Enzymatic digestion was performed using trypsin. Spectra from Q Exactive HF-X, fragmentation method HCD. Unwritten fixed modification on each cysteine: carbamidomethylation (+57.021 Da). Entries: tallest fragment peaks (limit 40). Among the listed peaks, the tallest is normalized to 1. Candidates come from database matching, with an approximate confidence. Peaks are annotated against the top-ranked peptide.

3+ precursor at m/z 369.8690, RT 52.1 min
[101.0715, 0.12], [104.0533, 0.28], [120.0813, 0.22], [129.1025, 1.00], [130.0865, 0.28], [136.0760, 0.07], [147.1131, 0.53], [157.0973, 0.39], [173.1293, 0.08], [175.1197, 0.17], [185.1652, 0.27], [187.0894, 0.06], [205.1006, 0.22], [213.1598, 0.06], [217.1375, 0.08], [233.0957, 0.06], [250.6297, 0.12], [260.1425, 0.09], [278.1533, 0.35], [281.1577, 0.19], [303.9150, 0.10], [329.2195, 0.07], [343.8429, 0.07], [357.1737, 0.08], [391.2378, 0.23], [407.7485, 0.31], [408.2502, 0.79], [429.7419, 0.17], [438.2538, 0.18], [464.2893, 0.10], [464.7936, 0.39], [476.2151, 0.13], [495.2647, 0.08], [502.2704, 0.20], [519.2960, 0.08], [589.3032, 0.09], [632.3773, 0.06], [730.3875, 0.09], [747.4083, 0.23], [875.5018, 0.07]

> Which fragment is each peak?
| m/z | ion |
|---|---|
| 101.0715 | imm. Q |
| 104.0533 | imm. M |
| 129.1025 | y(1)-H2O+ |
| 130.0865 | y(1)-NH3+ |
| 147.1131 | y(1)+ |
| 205.1006 | a(2)+ |
| 233.0957 | b(2)+ |
| 260.1425 | y(2)-H2O+ |
| 278.1533 | y(2)+ |
| 391.2378 | y(3)+ |
| 429.7419 | y(7)-NH3++ |
| 438.2538 | y(7)++ |
| 476.2151 | b(4)+ |
| 495.2647 | y(8)-NH3++ |
| 502.2704 | y(4)-NH3+ |
| 519.2960 | y(4)+ |
| 589.3032 | b(5)+ |
| 632.3773 | y(5)+ |
| 730.3875 | y(6)-NH3+ |
| 747.4083 | y(6)+ |
| 875.5018 | y(7)+ |

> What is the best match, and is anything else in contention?
1) TMKDIQIMK (99%)

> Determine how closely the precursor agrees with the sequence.
A theoretical m/z of 369.8682 puts the error at +2.1 ppm.

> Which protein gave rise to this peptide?
Serine protease inhibitor Kazal-type 4 (Spink4, O35679), residues 74 to 82.

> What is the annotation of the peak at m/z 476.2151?
At m/z 476.2151 the ion is b(4)+, which denotes the first 4 residues (TMKD), charge 1+.

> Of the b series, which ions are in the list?
b2, b4 and b5.